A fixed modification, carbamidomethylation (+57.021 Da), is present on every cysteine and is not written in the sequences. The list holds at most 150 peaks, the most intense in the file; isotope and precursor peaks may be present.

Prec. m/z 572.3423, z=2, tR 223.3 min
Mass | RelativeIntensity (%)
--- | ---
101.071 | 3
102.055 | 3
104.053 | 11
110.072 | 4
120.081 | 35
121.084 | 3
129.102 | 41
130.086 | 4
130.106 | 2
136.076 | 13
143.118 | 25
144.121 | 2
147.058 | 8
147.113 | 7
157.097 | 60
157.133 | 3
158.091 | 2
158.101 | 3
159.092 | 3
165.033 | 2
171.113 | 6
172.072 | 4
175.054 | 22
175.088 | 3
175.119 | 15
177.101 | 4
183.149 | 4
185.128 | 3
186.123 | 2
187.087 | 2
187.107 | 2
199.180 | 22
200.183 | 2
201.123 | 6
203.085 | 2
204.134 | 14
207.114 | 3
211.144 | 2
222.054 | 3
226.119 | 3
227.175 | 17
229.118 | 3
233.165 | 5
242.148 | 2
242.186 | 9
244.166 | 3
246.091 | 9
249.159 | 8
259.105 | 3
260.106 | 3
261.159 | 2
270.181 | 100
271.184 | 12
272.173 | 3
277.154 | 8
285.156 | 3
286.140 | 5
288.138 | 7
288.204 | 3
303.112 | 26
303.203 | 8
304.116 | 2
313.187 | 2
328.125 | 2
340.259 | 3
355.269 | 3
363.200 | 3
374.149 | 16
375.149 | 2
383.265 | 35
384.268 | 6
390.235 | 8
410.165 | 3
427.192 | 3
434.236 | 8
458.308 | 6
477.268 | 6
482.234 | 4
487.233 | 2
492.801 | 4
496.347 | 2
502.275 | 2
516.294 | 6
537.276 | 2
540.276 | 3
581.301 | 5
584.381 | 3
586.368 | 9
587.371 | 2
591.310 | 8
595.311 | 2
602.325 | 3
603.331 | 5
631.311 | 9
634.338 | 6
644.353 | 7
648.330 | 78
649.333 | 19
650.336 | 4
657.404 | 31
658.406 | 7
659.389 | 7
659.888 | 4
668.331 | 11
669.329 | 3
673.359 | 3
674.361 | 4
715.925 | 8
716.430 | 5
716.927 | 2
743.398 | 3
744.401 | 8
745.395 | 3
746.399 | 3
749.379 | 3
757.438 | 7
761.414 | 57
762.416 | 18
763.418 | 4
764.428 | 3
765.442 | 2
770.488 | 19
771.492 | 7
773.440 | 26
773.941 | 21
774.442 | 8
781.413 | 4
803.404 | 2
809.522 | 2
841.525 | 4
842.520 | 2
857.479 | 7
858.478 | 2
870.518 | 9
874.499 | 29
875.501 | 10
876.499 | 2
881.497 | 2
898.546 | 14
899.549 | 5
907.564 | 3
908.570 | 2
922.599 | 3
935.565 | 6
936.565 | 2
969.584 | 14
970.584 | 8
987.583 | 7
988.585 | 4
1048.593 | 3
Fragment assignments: b2 270.18, y7 648.33, b1 157.10, y8 761.41, a1 129.10, b3 383.27, y9 874.50, IG-CO internal 143.12, LI-CO internal 199.18, y7 isotope 649.33, y8 isotope 762.42, LI internal 227.18, y2 204.13, b2 isotope 271.18, y9 isotope 875.50, a2 242.19, y4 390.24, y3 303.20, y6 591.31, y1 147.11, y10 987.58, y9-NH3 857.48, IG internal 171.11, y5 477.27, b3 isotope 384.27, GN internal 172.07, y10 isotope 988.59, y1-NH3 130.09, y7 2nd isotope 650.34, y8 2nd isotope 763.42, a3 355.27, LII internal 340.26, IGN internal 285.16, y8 3rd isotope 764.43, GNS internal 259.11, y8-H2O 743.40, b1 isotope 158.10, y9 2nd isotope 876.50, b4 496.35, y9-NH3 isotope 858.48, a1 isotope 130.11, y2-NH3 187.11, y2-H2O 186.12, IG-CO internal isotope 144.12, LI-CO internal isotope 200.18
Candidates, best first:
1) (carb)-LLIIGNSSVGK: uncertain
2) (carb)-LLLIGNSSVGK: outside chance
3) (carb)-ILIIGNSSVGK: outside chance

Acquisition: The sample was obtained from Homo sapiens. Sample details: material: cell line; strain: SNU119. Protein digestion was performed with trypsin. Precursors were fragmented using HCD.